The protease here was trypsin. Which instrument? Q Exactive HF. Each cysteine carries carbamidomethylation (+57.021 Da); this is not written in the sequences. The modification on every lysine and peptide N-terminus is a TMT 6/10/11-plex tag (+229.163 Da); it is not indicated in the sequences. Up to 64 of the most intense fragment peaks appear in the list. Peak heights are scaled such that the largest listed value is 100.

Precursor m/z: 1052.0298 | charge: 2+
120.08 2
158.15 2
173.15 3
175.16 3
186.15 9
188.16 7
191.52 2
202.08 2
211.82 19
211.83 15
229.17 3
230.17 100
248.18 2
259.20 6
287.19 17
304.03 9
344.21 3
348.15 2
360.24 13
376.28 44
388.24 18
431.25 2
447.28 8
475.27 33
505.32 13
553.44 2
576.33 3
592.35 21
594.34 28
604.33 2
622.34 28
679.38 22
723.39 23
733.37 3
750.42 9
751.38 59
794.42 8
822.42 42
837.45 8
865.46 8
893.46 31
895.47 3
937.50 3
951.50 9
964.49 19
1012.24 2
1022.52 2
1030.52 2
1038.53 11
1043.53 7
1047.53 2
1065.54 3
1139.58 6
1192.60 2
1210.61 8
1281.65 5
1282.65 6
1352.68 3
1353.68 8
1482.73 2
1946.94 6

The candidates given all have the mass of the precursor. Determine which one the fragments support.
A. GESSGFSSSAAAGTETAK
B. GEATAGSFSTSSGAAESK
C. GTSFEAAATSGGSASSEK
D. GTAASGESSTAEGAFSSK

GTSFEAAATSGGSASSEK, listed as C. Matched fragment ions of the b and y series: 2 for A, 3 for B, 21 for C and 3 for D.

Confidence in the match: 99%
Peak annotations: 120.08 (imm(F)), 202.08 (int SGG), 230.17 (whole tag), 259.20 (a_1), 287.19 (b_1), 348.15 (int FEA), 360.24 (a_2), 376.28 (y_1), 388.24 (b_2), 447.28 (a_3), 475.27 (b_3), 505.32 (y_2), 592.35 (y_3), 594.34 (a_4), 604.33 (b_4-H2O), 622.34 (b_4), 679.38 (y_4), 723.39 (a_5), 733.37 (b_5-H2O), 750.42 (y_5), 751.38 (b_5), 794.42 (a_6), 822.42 (b_6), 837.45 (y_6), 865.46 (a_7), 893.46 (b_7), 951.50 (y_8), 964.49 (b_8), 1038.53 (y_9), 1043.53 (prec-NH3 2+), 1047.53 (b_9-H2O), 1065.54 (b_9), 1139.58 (y_10), 1192.60 (y_11-H2O), 1210.61 (y_11), 1281.65 (y_12), 1282.65 (y_12 isotope), 1352.68 (y_13)